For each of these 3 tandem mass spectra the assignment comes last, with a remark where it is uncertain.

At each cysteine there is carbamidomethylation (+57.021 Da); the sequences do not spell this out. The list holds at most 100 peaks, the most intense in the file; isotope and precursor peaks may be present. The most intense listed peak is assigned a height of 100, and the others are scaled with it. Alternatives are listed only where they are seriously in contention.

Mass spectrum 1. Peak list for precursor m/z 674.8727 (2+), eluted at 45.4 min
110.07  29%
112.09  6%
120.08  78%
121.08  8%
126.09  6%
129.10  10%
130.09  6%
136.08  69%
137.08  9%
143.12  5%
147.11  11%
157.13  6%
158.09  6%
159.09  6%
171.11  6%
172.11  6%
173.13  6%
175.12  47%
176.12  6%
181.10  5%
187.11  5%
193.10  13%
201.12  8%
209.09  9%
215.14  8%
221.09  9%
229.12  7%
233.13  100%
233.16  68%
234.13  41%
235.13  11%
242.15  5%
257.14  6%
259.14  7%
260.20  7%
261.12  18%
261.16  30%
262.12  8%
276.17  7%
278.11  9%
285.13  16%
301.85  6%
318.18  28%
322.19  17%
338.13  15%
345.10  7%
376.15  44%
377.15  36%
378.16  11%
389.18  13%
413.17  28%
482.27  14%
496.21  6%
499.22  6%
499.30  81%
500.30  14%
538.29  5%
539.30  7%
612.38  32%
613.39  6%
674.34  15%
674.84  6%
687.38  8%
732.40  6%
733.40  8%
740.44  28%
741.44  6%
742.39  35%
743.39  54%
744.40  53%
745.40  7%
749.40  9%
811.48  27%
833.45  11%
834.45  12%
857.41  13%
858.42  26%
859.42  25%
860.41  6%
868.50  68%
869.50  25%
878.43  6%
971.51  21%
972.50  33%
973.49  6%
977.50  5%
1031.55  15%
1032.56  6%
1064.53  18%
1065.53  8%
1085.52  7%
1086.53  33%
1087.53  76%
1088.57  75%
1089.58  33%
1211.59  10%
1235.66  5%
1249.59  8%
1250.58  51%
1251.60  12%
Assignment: LFGYGAQLPGAVR [0.99]
Modifications: none | Monoisotopic mass: 1347.7299 Da | Share of listed intensity explained: 40% | Order not fixed by the main ion series: P9-V12
Interpreted peaks:
- immonium R-NH3, 112.09
- immonium F, 120.08
- immonium F M+1, 121.08
- immonium Y, 136.08
- immonium Y M+1, 137.08
- y1-NH3, 158.09
- y1, 175.12
- y1 M+1, 176.12
- a2, 233.16
- b2, 261.16
- GYG internal, 278.11
- b3, 318.18
- y5-NH3, 482.27
- y5, 499.30
- y5 M+1, 500.30
- y6, 612.38
- y6 M+1, 613.39
- y7, 740.44
- y7 M+1, 741.44
- y8, 811.48
- y9, 868.50
- y9 M+1, 869.50
- y10, 1031.55
- y10 M+1, 1032.56
- y11, 1088.57
- y11 M+1, 1089.58
- y12, 1235.66

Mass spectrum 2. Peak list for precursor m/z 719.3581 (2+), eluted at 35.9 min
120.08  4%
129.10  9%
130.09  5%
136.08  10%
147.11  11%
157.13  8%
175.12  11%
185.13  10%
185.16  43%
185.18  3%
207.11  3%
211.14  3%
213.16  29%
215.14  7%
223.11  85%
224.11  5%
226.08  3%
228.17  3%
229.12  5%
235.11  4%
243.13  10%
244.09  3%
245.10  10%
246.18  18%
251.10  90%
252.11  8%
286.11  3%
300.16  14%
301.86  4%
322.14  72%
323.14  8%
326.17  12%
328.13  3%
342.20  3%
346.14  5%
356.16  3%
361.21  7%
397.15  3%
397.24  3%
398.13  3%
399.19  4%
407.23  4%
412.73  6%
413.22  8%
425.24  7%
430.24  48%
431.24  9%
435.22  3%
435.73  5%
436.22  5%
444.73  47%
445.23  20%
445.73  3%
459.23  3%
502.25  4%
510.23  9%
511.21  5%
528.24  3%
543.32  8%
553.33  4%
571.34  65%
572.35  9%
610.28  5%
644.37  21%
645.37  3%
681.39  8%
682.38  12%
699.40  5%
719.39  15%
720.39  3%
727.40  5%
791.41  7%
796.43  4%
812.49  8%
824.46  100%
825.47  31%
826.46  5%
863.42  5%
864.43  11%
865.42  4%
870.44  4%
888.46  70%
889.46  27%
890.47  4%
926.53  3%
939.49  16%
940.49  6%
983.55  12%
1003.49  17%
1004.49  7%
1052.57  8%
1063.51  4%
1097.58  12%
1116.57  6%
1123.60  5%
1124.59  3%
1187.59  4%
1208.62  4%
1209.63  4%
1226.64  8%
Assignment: SYALDPM(ox)TLPSAR [0.99]
Modifications: oxidation on M7 | Monoisotopic mass: 1436.6970 Da | Share of listed intensity explained: 68% | Order not fixed by the main ion series: S1-Y2, P10-A12
Interpreted peaks:
- immonium Y, 136.08
- AL-CO internal, 157.13
- y1, 175.12
- AL internal, 185.13
- YA-CO internal, 207.11
- LP internal, 211.14
- TL internal, 215.14
- a2, 223.11
- a2 M+1, 224.11
- LD internal, 229.12
- YA internal, 235.11
- PM(ox) internal, 245.10
- b2, 251.10
- b2 M+1, 252.11
- ALD internal, 300.16
- b3, 322.14
- b3 M+1, 323.14
- LDP internal, 326.17
- PM(ox)T-H2O internal, 328.13
- PM(ox)T internal, 346.14
- a4, 407.23
- y8-CH4SO^2, 412.73
- y4-NH3, 413.22
- y4, 430.24
- y4 M+1, 431.24
- b4, 435.22
- y8-H2O^2, 435.73
- y8-NH3^2, 436.22
- y8^2, 444.73
- y8^2 M+1, 445.23
- y8^2 M+2, 445.73
- PM(ox)TL internal, 459.23
- y9^2, 502.25
- y5, 543.32
- y6, 644.37
- y6 M+1, 645.37
- y7-CH4SO, 727.40
- y7, 791.41
- y8-CH4SO, 824.46
- y8-CH4SO M+1, 825.47
- y8-H2O, 870.44
- y8, 888.46
- y8 M+1, 889.46
- y8 M+2, 890.47
- y9-CH4SO, 939.49
- y9-CH4SO M+1, 940.49
- y9, 1003.49
- y9 M+1, 1004.49
- y10-CH4SO, 1052.57
- y10, 1116.57

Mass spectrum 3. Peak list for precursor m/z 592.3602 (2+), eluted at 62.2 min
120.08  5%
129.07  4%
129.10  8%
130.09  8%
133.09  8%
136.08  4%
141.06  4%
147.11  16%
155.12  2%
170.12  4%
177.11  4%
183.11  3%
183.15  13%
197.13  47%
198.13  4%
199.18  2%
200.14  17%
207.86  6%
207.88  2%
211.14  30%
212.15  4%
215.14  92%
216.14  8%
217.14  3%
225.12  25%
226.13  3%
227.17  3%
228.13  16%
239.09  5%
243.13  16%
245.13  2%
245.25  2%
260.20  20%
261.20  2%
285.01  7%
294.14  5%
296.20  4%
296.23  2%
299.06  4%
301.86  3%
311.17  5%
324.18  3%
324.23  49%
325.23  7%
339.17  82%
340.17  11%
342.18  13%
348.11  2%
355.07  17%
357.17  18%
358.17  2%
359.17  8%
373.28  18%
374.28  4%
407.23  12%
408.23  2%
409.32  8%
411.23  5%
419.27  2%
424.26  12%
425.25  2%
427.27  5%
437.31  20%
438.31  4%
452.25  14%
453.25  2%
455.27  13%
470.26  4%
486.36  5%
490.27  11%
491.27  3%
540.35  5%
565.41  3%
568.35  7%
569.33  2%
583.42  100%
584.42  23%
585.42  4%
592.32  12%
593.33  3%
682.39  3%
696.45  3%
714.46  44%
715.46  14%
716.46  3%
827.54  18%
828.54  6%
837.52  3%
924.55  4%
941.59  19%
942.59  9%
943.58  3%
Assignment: ELNLMPLLLK [0.65] / ELNLMPLLIK [0.30]
Mass alone cannot separate the I and L versions.
Interpreted peaks (top candidate):
- y1-H2O, 129.10
- y1-NH3, 130.09
- y1, 147.11
- PL-CO internal, 183.15
- LL-CO internal, 199.18
- LN-CO internal, 200.14
- PL internal, 211.14
- PL internal M+1, 212.15
- a2, 215.14
- a2 M+1, 216.14
- LM-CO internal, 217.14
- b2-H2O, 225.12
- b2-H2O M+1, 226.13
- LL internal, 227.17
- LN internal, 228.13
- b2, 243.13
- LM internal, 245.13
- y2, 260.20
- y2 M+1, 261.20
- PLL internal, 324.23
- PLL internal M+1, 325.23
- b3-H2O, 339.17
- b3-H2O M+1, 340.17
- LMP internal, 342.18
- b3, 357.17
- NLM internal, 359.17
- y3, 373.28
- y3 M+1, 374.28
- PLLL internal, 437.31
- PLLL internal M+1, 438.31
- b4-H2O, 452.25
- LMPL internal, 455.27
- b4, 470.26
- y4, 486.36
- y5, 583.42
- y5 M+1, 584.42
- y5 M+2, 585.42
- y6, 714.46
- y6 M+1, 715.46
- y6 M+2, 716.46
- y7, 827.54
- y7 M+1, 828.54
- y8-NH3, 924.55
- y8, 941.59
- y8 M+1, 942.59
- y8 M+2, 943.58

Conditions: Proteolytic enzyme: trypsin. Instrument: Q Exactive, HCD.